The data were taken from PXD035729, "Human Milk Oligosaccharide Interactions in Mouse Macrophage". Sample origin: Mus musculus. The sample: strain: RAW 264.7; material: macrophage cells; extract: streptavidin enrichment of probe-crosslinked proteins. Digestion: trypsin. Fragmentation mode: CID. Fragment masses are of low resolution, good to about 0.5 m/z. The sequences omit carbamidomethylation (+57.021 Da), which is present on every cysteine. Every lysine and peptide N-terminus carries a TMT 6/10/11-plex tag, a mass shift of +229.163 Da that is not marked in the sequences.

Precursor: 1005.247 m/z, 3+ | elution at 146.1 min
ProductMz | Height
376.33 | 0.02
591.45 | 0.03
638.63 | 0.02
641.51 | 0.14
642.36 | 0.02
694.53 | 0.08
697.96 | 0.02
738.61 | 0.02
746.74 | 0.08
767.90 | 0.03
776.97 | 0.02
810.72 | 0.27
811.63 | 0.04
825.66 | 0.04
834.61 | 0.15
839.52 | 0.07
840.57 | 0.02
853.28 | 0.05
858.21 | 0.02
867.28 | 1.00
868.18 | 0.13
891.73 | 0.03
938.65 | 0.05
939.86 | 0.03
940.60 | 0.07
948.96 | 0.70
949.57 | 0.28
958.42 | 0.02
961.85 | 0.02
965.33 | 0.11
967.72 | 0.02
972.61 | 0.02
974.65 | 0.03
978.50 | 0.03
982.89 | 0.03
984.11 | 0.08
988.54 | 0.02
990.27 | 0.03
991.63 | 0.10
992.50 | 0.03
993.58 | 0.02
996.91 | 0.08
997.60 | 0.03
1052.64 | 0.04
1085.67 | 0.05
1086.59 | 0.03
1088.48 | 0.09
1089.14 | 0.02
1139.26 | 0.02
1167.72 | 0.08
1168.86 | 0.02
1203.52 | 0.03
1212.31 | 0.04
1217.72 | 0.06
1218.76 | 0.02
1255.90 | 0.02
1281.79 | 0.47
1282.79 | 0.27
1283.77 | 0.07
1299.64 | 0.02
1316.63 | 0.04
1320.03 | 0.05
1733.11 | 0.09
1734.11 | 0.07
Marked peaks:
y1 +K: 376.33
y3 +SQ: 591.45
y4 +M[Oxidation]: 738.61
y5 +T: 839.52
y6 +V: 938.65
y7 +F: 1085.67
y9 +PV: 1281.79
y9++: 641.51
y10++ +I: 697.96
b7++: 638.63
b9++ +TD: 746.74
b11 +QI: 1733.11
b11++: 867.28
b13++ +PV: 965.33
b15++ +FV: 1088.48
b17++ +TM[Oxidation]: 1212.31
b18++ +S: 1255.90
b19++ +Q: 1320.03
y8-NH3: 1167.72
b10++ or y12-H2O++: 810.72
y5 isotope: 840.57
y7 isotope: 1086.59
y8-NH3 isotope: 1168.86
y9 isotope: 1282.79
b11 isotope: 1734.11
Candidate: VKDVYVITDQIPVFVTM[Oxidation]SQK - 99%
Mods: oxidation on M17; Theoretical neutral mass: 3012.7178 Da; Backbone bonds with an ion: 11 of 19; Organism: Mus musculus